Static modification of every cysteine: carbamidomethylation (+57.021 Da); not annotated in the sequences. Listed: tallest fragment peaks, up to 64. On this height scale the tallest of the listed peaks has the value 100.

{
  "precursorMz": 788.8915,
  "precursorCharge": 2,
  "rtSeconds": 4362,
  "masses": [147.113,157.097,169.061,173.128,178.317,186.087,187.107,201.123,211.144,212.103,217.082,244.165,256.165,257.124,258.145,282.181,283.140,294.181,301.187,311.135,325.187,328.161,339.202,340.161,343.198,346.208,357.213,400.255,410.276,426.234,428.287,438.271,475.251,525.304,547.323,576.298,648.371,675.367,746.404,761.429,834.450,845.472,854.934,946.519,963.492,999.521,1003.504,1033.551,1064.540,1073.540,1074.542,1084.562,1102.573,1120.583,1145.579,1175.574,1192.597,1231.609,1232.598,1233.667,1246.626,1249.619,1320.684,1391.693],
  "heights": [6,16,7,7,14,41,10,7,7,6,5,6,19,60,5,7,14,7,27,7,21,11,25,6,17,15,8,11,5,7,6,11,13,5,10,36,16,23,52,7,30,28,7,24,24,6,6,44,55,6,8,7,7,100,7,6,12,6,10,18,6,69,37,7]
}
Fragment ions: 147.113 [y(1)] | 244.165 [y(2)] | 301.187 [y(3)] | 400.255 [y(4)] | 547.323 [y(5)] | 648.371 [y(6)] | 834.450 [y(7)] | 963.492 [y(8)] | 1064.540 [y(9)] | 1192.597 [y(10)] | 1249.619 [y(11)] | 1391.693 [y(13)] | 186.087 [b(2)] | 257.124 [b(3)] | 328.161 [b(4)] | 1175.574 [y(10)-NH3] | 1231.609 [y(11)-H2O] | 1232.598 [y(11)-NH3] | 169.061 [b(2)-NH3] | 311.135 [b(4)-NH3]
Peptide: ANAAGQTEWTFVGPK
Certainty: secure
Modifications: none; Intensity explained: 38%; Bonds covered: 13 of 14; Order taken from the database: A1-N2
Probable second peptide in the scan: GVVSLSSTVAVTEAQK [z=2] - 157.097 [b(2)] | 256.165 [b(3)] | 343.198 [b(4)] | 346.208 [y(3)] | 475.251 [y(4)] | 576.298 [y(5)] | 675.367 [y(6)] | 746.404 [y(7)] | 845.472 [y(8)] | 946.519 [y(9)] | 1033.551 [y(10)] | 1120.583 [y(11)] | 1233.667 [y(12)]

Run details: Sample conditions: organism: Homo sapiens; method: Orbitrap Fusion Lumos, trypsin digest, EThcD. Cleaved with trypsin. The peptide ions were fragmented by HCD.